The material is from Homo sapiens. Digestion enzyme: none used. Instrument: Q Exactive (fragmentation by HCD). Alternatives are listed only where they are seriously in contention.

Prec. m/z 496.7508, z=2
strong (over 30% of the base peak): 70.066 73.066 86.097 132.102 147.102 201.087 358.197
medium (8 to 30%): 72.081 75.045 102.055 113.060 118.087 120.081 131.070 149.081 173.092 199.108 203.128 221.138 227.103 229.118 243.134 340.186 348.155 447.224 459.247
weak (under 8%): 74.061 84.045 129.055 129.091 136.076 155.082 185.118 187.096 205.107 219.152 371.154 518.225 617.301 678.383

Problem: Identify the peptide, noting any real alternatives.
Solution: AEFVSTPEL
P(correct): 0.99
Not ruled out: n/a

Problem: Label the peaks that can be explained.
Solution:
* 132.10 = y1+
* 358.20 = y3+
* 459.25 = y4+
* 201.09 = b2+
* 348.16 = b3+
* 447.22 = b4+
* 243.13 = y2-H2O+
* 340.19 = y3-H2O+
* 173.09 = a2+
* 199.11 = internal TP
* 227.10 = internal PE
* 70.07 = P immonium
* 72.08 = V immonium
* 74.06 = T immonium
* 84.05 = E-H2O immonium
* 86.10 = L/I immonium
* 102.06 = E immonium
* 120.08 = F immonium

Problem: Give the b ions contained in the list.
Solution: b2, b3 and b4.

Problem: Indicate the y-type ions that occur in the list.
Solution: y1, y3 and y4.

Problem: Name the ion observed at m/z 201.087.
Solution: m/z 201.087 is identified as b2+, representing the first 2 residues (AE), charge 1+.

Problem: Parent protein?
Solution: Glyoxylate reductase/hydroxypyruvate reductase (GRHPR, Q9UBQ7), residues 197 to 205.